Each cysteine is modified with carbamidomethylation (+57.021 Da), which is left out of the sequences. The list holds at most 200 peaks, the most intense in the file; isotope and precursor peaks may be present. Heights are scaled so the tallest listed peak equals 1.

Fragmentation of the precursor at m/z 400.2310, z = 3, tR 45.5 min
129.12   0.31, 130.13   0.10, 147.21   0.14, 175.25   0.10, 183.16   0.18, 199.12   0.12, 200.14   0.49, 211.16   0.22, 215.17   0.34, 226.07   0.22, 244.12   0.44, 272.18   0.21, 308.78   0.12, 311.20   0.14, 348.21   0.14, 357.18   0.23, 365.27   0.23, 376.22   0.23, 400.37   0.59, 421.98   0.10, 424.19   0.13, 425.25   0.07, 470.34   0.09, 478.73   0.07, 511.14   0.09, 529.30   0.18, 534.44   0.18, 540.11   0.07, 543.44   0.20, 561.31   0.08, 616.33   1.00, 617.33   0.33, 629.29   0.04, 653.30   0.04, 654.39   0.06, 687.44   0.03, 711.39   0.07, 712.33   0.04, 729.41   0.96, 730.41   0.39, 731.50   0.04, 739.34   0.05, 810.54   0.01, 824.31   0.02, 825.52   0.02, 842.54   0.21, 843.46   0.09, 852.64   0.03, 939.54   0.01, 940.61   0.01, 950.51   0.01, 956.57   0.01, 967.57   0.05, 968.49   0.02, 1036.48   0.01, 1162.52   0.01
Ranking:
1. IENILSEKPR (99%)
Monoisotopic mass: 1197.6717 Da
Explained intensity: 62%
Observed mass: 1197.671 Da
Order not fixed by the main ion series: E7-K8
Peak identities:
175.25,y1
272.18,y2
529.30,y4
616.33,y5
308.78,y5²⁺
729.41,y6
365.27,y6²⁺
244.12,y6³⁺
842.54,y7
421.98,y7²⁺
956.57,y8
478.73,y8²⁺
543.44,y9²⁺
357.18,b3
470.34,b4
711.39,y6-H2O
825.52,y7-NH3
534.44,y9-H2O²⁺
226.07,b2-NH3
653.30,b6-NH3
215.17,a2
617.33,y5 13C
730.41,y6 13C
843.46,y7 13C

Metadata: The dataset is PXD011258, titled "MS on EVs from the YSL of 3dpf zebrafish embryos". The sample is from Danio rerio. Sample details: material: extracellular vesicles. For digestion, trypsin was used. Setup: LTQ Orbitrap, HCD. The fragment scans are low resolution (about ±0.5 m/z).